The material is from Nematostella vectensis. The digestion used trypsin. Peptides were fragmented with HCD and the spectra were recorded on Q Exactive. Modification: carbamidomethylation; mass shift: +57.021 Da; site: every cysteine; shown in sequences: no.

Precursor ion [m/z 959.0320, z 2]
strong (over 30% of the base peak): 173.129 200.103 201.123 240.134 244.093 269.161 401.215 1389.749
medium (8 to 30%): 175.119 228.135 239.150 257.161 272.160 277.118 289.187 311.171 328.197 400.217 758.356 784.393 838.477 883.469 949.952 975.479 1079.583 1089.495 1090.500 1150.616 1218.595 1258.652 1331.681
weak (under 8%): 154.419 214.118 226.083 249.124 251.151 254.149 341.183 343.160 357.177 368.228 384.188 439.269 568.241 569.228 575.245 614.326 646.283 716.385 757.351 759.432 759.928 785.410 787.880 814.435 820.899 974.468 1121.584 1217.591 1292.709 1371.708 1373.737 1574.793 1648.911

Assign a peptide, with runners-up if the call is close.
SLAQKPAAAPVVNQSSVHL
Assignment confidence: 99%

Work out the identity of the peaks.
- 269.161: y2
- 368.228: y3
- 784.393: y7
- 883.469: y8
- 1079.583: y10
- 1150.616: y11
- 1292.709: y13
- 1389.749: y14
- 759.432: y15++
- 201.123: b2
- 272.160: b3
- 400.217: b4
- 838.477: b9
- 1648.911: b17
- 251.151: y2-H2O
- 254.149: b3-H2O
- 173.129: a2
- 200.103: internal-AQ
- 214.118: internal-VN
- 240.134: internal-PAA
- 257.161: internal-QK
- 311.171: internal-PAAA
- 328.197: internal-AQK
- 759.928: y15++ iso1

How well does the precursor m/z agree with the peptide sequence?
The theoretical value, m/z 959.0313, yields a relative error of +0.8 ppm.

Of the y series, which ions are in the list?
y2, y3, y7, y8, y10, y11, y13, y14 and y15.

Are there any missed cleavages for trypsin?
No missed sites.

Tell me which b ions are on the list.
b2, b3, b4, b9 and b17.